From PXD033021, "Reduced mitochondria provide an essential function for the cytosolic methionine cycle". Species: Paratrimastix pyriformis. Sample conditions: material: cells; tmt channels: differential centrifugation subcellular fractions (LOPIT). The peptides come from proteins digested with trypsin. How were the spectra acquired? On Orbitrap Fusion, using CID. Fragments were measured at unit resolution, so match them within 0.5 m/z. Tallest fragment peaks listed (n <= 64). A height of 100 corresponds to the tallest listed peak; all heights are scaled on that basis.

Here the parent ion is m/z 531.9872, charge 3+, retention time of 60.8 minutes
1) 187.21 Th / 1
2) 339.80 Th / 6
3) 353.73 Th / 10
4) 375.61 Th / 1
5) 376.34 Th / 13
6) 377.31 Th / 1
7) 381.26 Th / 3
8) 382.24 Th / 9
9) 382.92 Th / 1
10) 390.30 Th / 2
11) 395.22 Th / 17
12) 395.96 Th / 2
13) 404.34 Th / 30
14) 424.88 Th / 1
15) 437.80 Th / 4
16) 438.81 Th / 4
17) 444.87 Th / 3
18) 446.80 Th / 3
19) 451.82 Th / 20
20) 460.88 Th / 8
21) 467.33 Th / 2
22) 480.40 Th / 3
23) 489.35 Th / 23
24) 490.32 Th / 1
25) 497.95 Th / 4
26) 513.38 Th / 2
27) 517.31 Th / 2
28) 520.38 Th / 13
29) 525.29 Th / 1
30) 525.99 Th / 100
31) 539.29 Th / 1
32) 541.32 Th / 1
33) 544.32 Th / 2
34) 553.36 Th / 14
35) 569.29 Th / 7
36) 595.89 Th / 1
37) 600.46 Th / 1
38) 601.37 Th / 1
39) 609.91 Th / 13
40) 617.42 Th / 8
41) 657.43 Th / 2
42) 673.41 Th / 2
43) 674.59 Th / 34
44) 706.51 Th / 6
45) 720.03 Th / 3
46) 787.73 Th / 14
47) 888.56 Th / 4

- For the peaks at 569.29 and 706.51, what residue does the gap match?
  The gap equals 137.22 and corresponds to histidine (H), which has a residue mass of 137.06.

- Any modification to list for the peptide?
  Yes. What should be reported: a TMT 6/10/11-plex tag on the N-terminus and a TMT 6/10/11-plex tag on K11.

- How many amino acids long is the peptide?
  Residues: 11.

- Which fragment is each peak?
  376.34 is y1 +K[+229.1629]; 617.42 is y3 +QL; 674.59 is y4 +G; 787.73 is y5 +I; 888.56 is y6 +T; 444.87 is y6²⁺; 569.29 is b4; 706.51 is b5 +H; 353.73 is b5²⁺; 404.34 is b6²⁺ +T; 460.88 is b7²⁺ +I; 553.36 is b9²⁺ +GQ; 609.91 is b10²⁺ +L; 395.22 is b6-H2O²⁺; 451.82 is b7-H2O²⁺; 544.32 is b9-H2O²⁺; 489.35 is y2 or b8²⁺; 525.99 is p-H2O³⁺; 377.31 is y1 13C

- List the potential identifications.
  * [+229.1629]-GPNAHTIGQLK[+229.1629]: confident

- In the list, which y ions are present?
  y1, y3, y4, y5 and y6.

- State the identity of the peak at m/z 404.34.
  Peak m/z 404.34 -> b6²⁺: the first 6 residues (GPNAHT), charge 2+.